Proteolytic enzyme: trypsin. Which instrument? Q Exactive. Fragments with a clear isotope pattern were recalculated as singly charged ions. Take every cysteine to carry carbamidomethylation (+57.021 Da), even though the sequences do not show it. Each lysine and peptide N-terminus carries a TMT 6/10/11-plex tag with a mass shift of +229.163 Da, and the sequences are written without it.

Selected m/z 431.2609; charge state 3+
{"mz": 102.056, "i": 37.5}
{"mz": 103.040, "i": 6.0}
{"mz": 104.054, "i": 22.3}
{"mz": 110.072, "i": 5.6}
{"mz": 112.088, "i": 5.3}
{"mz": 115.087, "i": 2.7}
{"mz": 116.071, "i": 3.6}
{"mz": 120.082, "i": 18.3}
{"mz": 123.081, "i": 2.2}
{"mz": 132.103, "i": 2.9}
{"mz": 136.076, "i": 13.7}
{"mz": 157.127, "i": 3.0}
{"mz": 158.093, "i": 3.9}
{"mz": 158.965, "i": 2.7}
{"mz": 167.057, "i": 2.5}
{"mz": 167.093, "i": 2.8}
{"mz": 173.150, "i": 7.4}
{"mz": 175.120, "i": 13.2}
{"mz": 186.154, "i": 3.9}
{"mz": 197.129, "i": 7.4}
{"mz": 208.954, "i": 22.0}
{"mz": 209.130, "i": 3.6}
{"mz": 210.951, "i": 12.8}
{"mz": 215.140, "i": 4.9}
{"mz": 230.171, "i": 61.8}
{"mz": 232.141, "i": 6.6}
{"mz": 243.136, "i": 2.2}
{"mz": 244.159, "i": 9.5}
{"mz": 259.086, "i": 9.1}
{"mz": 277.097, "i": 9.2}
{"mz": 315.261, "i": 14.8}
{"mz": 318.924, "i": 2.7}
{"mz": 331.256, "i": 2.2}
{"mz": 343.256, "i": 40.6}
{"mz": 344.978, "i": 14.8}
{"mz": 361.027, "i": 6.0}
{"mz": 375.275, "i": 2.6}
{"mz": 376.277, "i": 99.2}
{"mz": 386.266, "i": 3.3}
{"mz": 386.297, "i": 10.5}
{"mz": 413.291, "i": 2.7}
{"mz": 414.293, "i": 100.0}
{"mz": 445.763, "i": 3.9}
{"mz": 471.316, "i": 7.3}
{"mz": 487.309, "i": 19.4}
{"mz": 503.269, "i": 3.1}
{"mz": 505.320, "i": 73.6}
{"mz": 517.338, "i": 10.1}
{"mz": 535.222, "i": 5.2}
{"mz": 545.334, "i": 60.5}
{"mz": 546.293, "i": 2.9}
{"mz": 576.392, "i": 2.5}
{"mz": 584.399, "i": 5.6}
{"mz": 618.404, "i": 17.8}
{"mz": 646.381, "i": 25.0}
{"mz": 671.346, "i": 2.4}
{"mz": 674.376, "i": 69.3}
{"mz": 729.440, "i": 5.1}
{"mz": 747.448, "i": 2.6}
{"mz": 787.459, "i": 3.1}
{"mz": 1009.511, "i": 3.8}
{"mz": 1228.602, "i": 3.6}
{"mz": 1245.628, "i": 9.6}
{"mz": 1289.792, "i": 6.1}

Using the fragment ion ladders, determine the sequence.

With m/z 431.2609 and charge 3+, the precursor has a neutral mass of 1290.761 Da.

Series: y; read from: C-terminus; start: water plus a proton (19.018):
y1 376.277: +357.259 = K(+229.16)
y2 505.320: +129.043 = E
y3 618.404: +113.084 = L/I
y4 747.448: +129.044 = E
What is left from the last y ion to MH+: 544.32 = a stretch that the mass alone does not identify

Starting from a proton (1.007), the b series reads from the N-terminus:
b1 343.256: +342.249 = L/I with the terminal +229.16
b2 414.293: +71.037 = A
b3 545.334: +131.041 = M
b4 674.376: +129.042 = E
b5 787.459: +113.083 = L/I
Subtracting water and the last b ion from MH+: 486.30 = tentatively E + K(+229.16), order unknown

The peptide comes out as LAMELEK, calculated mass 1290.762 Da. The steps do not tell L from I, so the letters chosen there are not shown by the ladders.

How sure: almost certain
Peak labels: E immonium (102.056), M immonium (104.054), internal EL-CO (215.140), tag ion (230.171), internal EL (243.136), y2-H2O 2+ (244.159), a1 (315.261), b1 (343.256), y1 (376.277), a2 (386.297), b2 (414.293), y2-H2O (487.309), y2 (505.320), a3 (517.338), b3 (545.334), y3 (618.404), a4 (646.381), b4 (674.376), y4-H2O (729.440), y4 (747.448), b5 (787.459)